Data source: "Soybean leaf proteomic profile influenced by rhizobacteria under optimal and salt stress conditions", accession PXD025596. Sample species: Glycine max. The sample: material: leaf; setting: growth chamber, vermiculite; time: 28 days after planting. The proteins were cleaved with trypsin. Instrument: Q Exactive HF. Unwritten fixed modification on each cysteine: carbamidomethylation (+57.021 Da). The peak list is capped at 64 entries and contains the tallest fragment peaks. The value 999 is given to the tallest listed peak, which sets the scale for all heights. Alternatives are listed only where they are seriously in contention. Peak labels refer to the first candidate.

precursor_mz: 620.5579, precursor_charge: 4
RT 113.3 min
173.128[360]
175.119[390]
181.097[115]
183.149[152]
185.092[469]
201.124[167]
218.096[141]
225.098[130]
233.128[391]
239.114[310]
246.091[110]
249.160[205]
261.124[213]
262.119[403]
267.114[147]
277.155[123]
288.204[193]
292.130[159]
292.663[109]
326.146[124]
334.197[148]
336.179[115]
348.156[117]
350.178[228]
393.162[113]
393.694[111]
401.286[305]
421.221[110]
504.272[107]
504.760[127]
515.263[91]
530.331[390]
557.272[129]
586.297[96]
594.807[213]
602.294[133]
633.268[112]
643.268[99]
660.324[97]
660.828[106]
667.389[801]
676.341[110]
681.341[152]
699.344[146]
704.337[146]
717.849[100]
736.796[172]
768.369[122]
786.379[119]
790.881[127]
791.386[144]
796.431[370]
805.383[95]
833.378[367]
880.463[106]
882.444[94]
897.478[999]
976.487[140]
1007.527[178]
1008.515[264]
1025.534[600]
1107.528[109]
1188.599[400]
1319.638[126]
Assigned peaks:
y1+: 175.119
y2+: 288.204
y3+: 401.286
y4+: 530.331
y5+: 667.389
y5++: 334.197
y6+: 796.431
y7+: 897.478
y8+: 1025.534
y9+: 1188.599
y9++: 594.807
y10+: 1319.638
y10++: 660.324
y12++: 790.881
b2+: 185.092
b3+: 348.156
b6+: 699.344
b6++: 350.178
b7+: 786.379
b7++: 393.694
y8-H2O+: 1007.527
y8-NH3+: 1008.515
y8-H2O++: 504.272
y8-NH3++: 504.760
y9-NH3++: 586.297
b6-H2O+: 681.341
b7-H2O+: 768.369
internal SI-CO: 173.128
internal SI: 201.124
internal NM-CO: 218.096
internal HS: 225.098
internal PY-CO: 233.128
internal TH: 239.114
internal NM: 246.091
internal YL-CO: 249.160
internal PY: 261.124
internal FN: 262.119
internal YL: 277.155
internal YQ: 292.130
internal THS: 326.146
internal FNM: 393.162
internal YLTH: 515.263
y10++ M+1: 660.828
y12++ M+1: 791.386
ID: SPYLTHSIFNMYQTEHELLR
Probability correct: 0.99
Competing matches: none close
PTMs: none
Monoisotopic mass: 2478.2002 Da
Precursor error: +0.9 ppm
Backbone bonds with an ion: 15 of 19
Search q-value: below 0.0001
Taxon: Glycine max
Observed mass: 2478.202 Da
Residues whose order the peaks leave open: S1-P2, L4-H6, F9-N10